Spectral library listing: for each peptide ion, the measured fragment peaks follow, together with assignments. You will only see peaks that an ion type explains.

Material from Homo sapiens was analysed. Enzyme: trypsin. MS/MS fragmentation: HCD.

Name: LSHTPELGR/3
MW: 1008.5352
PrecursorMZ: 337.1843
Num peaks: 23
102.055 119 Imm-E
110.071 482 Imm-H
158.092 103 y1-NH3
175.118 489 y1
197.103 138 SH-CO internal
215.113 90 y2-NH3
225.097 999 SH internal
232.139 626 y2
239.113 140 HT internal
286.163 145 y5++
308.134 83 SHT-H2O internal
326.145 370 SHT internal
345.223 694 y3
396.210 157 y7-H2O++
439.229 155 b4
439.726 621 y8-H2O++
448.731 273 y8++
456.255 185 y4-H2O
474.266 147 y4
571.318 639 y5
654.355 87 y6-H2O
665.324 72 b6
672.365 328 y6
Confidence in the match: confident